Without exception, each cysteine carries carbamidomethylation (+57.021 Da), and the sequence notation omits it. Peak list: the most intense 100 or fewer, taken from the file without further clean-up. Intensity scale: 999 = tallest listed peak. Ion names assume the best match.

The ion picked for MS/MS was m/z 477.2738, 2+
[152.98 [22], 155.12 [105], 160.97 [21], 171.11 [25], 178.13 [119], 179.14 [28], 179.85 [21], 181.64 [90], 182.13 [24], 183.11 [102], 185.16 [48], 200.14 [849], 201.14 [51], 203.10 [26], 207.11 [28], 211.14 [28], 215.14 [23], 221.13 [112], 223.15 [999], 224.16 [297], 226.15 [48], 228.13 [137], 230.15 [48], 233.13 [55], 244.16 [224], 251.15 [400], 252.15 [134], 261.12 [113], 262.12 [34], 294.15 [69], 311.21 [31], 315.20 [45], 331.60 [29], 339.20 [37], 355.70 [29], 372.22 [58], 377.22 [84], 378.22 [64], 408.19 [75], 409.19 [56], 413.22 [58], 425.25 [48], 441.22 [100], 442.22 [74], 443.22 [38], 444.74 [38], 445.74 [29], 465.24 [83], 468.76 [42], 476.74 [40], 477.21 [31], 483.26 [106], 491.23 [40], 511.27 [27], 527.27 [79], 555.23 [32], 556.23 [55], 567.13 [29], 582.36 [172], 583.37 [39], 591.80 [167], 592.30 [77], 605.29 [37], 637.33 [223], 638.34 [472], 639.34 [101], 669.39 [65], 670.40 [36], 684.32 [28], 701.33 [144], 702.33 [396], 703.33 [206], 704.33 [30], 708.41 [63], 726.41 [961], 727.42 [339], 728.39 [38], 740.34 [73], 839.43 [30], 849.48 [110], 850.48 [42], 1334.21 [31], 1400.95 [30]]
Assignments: 244.16 = y2; 315.20 = y3; 372.22 = y4; 582.36 = y6; 669.39 = y7; 726.41 = y8; 228.13 = b2; 226.15 = y2-H2O; 708.41 = y8-H2O; 200.14 = a2; 468.76 = prec-NH3^2; 339.20 = int. PLGA; 201.14 = a2 13C; 583.37 = y6 13C; 670.40 = y7 13C; 727.42 = y8 13C
Leading candidate: NIGSPLGAPK (prob. 99%)
Mods: none | Monoisotopic mass: 952.5342 Da | Precursor error: -1.2 ppm | Bonds covered: 6 of 9 | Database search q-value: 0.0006 | Protein match: Multiprotein-bridging factor 1 (MBF1, O14467) | Species: Saccharomyces cerevisiae | Cleavage: one end was not made by the enzyme | Order not fixed by the main ion series: N1-I2, P5-L6, P9-K10

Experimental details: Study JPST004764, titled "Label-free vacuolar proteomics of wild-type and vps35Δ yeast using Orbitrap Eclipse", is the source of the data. Derived from Saccharomyces cerevisiae. Vacuole isolation from stationary-phase cells; digestion with the Preomics iST kit; label-free DDA on an Orbitrap Eclipse with FAIMS (-45/-65 V); Proteome Discoverer search against UniProt yeast, 1% FDR. Recorded for this sample: strain: BY4741; material: isolated vacuoles; genotype: wild type; time: stationary phase. Enzyme used for proteolysis: trypsin. Which instrument and fragmentation? Orbitrap Eclipse and HCD.